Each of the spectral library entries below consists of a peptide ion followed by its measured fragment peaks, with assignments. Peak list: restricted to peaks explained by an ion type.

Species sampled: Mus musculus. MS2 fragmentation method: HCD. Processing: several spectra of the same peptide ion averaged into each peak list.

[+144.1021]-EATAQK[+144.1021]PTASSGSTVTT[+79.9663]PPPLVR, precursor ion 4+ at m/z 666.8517
(145.108, 40.9%) [tag ion] (175.119, 42.5%) [y(1)] (246.156, 10.0%) [a(1)] (274.152, 14.2%) [b(1)]
(339.719, 51.8%) [y(6)(2+)] (381.238, 16.6%) [y(7)-H3PO4(2+)] (446.236, 12.7%) [b(3)] (459.268, 49.3%) [b(6)(2+)]
(484.325, 39.4%) [y(4)] (517.276, 10.3%) [b(4)] (581.378, 94.0%) [y(5)] (593.840, 20.2%) [b(9)(2+)]
(617.336, 16.1%) [a(5)] (628.347, 15.1%) [b(10)-H2O(2+)] (637.354, 19.1%) [b(10)(2+)] (645.329, 11.6%) [b(5)]
(671.866, 11.9%) [b(11)-H2O(2+)] (678.430, 100.0%) [y(6)] (680.870, 10.5%) [b(11)(2+)] (700.373, 20.3%) [b(12)-H2O(2+)]
(709.381, 29.5%) [b(12)(2+)] (743.889, 38.4%) [b(13)-H2O(2+)] (752.895, 26.0%) [b(13)(2+)] (761.471, 35.4%) [y(7)-H3PO4]
(794.416, 61.7%) [b(14)-H2O(2+)] (803.422, 15.6%) [b(14)(2+)] (917.535, 22.8%) [b(6)]
Assignment confidence: highly likely, 95%

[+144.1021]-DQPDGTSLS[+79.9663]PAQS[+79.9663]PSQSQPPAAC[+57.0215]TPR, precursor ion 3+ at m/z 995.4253
(101.071, 4.4%) [imm(Q)] (141.102, 3.9%) [internal PA-CO] (145.109, 3.4%) [tag ion] (169.097, 5.2%) [internal PA]
(175.119, 5.4%) [y(1)] (198.088, 3.6%) [internal SQ-H2O] (216.098, 3.6%) [internal SQ] (255.145, 3.4%) [y(2)-NH3]
(260.137, 6.2%) [b(1)] (266.150, 3.8%) [internal PPA] (272.172, 12.7%) [y(2)] (295.140, 5.9%) [internal PSQ-H2O]
(313.151, 5.2%) [internal PSQ] (373.220, 6.5%) [y(3)] (386.692, 15.7%) [y(7)(2+)] (388.195, 18.5%) [b(2)]
(435.219, 43.0%) [y(8)(2+)] (528.244, 3.7%) [internal PSQSQ] (533.250, 9.3%) [y(4)] (598.279, 5.5%) [y(11)-NH3(2+)]
(600.275, 15.8%) [b(4)] (604.286, 16.1%) [y(5)] (657.296, 4.5%) [b(5)] (675.325, 9.2%) [y(6)]
(740.334, 7.8%) [b(6)-H2O] (758.347, 9.0%) [b(6)] (772.377, 27.2%) [y(7)] (827.370, 6.8%) [b(7)-H2O]
(845.377, 6.3%) [b(7)] (869.430, 100.0%) [y(8)] (940.445, 5.3%) [b(8)-H2O] (980.463, 3.4%) [y(9)-NH3]
(997.490, 7.8%) [y(9)] (1027.483, 18.1%) [b(9)-H3PO4] (1084.522, 14.9%) [y(10)] (1195.568, 8.3%) [b(11)-H3PO4]
(1323.625, 4.6%) [b(12)-H3PO4] (1396.662, 4.7%) [y(13)]
Assignment confidence: highly likely, 90%